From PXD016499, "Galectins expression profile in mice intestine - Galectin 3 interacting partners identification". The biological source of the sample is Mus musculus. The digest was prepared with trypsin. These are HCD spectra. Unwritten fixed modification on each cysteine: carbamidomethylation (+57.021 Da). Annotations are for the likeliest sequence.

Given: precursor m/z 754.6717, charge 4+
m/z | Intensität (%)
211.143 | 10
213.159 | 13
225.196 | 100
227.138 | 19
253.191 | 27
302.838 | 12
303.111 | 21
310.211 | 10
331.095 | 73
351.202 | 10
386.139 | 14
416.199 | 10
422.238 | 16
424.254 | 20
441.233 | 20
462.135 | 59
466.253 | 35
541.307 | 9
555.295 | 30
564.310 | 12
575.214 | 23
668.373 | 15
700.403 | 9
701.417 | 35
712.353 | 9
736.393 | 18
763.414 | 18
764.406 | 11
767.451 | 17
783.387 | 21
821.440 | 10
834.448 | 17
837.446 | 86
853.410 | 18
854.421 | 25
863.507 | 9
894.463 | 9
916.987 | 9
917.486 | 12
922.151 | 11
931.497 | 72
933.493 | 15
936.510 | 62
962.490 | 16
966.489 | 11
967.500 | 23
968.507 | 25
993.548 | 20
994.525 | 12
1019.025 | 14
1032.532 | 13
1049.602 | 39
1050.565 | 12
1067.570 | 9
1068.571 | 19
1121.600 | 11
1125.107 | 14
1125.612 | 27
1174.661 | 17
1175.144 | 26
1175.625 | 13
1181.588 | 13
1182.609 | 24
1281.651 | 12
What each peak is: 225.196 = a2, 931.497 = y9, 466.253 = y9 2+, 555.295 = b5, 253.191 = b2, 1125.612 = y21 2+ 13C, 303.111 = internal GNM, 424.254 = b4, 1068.571 = y20 2+, 763.414 = y7, 767.451 = b7, 834.448 = y8, 1174.661 = y22 2+, 962.490 = y18 2+, 422.238 = y3, 668.373 = b6, 1019.025 = y19 2+, 1125.107 = y21 2+, 1032.532 = y10, 564.310 = y5, 310.211 = b3, 863.507 = b8-NH3
Putative peptide: (+26)-LLGNMIVIVLGHHLGKDFTPAAQAAFQK
Probability correct: 70%
Measured neutral mass: 3014.658 Da